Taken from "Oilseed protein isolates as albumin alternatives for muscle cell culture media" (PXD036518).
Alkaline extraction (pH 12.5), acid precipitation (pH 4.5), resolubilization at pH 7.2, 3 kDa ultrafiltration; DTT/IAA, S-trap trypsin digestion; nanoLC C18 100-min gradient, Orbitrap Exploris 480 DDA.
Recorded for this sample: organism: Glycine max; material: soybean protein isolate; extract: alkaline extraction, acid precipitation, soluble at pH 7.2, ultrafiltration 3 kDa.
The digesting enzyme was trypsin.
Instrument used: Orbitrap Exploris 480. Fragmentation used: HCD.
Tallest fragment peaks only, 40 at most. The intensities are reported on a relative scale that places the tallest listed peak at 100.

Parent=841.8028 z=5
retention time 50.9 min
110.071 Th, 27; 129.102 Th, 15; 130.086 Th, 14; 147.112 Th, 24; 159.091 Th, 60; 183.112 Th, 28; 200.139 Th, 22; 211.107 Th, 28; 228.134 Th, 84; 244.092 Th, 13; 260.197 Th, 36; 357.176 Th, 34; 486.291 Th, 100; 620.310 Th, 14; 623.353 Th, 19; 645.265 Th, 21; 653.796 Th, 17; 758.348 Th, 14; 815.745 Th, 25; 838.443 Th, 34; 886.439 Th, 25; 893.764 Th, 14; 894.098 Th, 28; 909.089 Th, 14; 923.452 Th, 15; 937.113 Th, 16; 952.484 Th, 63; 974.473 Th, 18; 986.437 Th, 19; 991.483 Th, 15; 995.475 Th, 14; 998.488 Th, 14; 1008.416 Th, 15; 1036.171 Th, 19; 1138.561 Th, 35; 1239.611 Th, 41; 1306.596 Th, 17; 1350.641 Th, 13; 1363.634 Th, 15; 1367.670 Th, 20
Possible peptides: {"LNEC[+57.0215]QLNNLNALEPDHRVESEGGLIQTWNSQHPELK with a sodium ion in place of a proton (+21.982 Da) (unlocalised)": "90%"}
Organism: Glycine max; Precursor neutral mass: 4203.978 Da
Fragment assignments: 110.071 (H immonium), 129.102 (y1-H2O), 130.086 (y1-NH3), 147.112 (y1), 159.091 (W immonium), 200.139 (a2), 211.107 (b2-NH3), 228.134 (b2), 244.092 (int NE), 260.197 (y2), 357.176 (b3), 486.291 (y4), 620.310 (y10²⁺), 623.353 (y5), 645.265 (b5), 758.348 (b6), 815.745 (y21³⁺), 838.443 (y7), 886.439 (y23³⁺), 909.089 (b24³⁺), 952.484 (y8), 974.473 (y25³⁺), 986.437 (b8), 1036.171 (y27³⁺), 1138.561 (y9), 1239.611 (y10), 1306.596 (b23²⁺), 1350.641 (y11-NH3), 1367.670 (y11)